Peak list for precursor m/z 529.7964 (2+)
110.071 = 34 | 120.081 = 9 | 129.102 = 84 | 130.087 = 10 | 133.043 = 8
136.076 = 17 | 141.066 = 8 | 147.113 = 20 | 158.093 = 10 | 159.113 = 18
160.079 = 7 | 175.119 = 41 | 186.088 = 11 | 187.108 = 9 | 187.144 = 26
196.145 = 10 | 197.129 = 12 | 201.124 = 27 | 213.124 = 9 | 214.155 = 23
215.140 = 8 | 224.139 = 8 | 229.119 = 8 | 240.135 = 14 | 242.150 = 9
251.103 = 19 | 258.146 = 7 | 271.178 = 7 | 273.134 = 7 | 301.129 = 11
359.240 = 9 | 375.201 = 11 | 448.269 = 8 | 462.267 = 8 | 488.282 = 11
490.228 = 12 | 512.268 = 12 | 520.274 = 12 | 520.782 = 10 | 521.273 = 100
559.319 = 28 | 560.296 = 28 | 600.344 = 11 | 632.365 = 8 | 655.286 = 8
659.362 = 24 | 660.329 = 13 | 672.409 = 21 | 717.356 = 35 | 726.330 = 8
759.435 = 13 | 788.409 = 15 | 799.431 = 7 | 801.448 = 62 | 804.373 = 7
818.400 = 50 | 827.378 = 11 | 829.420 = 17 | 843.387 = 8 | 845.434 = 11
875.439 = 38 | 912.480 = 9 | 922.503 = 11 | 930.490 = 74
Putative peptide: KEELAEALR
Estimated confidence: 0.99
Lower-ranked matches: nothing close
Share of listed intensity explained: 24%
Bond coverage: 7 of 8
Source protein: DNA replication licensing factor MCM4 (Mcm4, P49717)
Position in protein: 797-805
Taxon: Mus musculus
Stretches of unproven order: A7-L8
Labelled peaks:
158.093,y1-NH3
175.119,y1
240.135,b2-H2O
258.146,b2
271.178,y2-NH3
359.240,y3
488.282,y4
559.319,y5
672.409,y6
801.448,y7
912.480,y8-H2O
930.490,y8

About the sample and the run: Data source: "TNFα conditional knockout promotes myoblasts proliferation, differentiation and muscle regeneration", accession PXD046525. Sample source (organism): Mus musculus. Experimental condition: material: primary myoblasts; genotype: floxed control (Tnf flox); time: 2 days differentiation; extract: cytoplasmic protein fraction. The proteins were cleaved with trypsin. Fragment spectra were generated by HCD and measured on Orbitrap Exploris 480.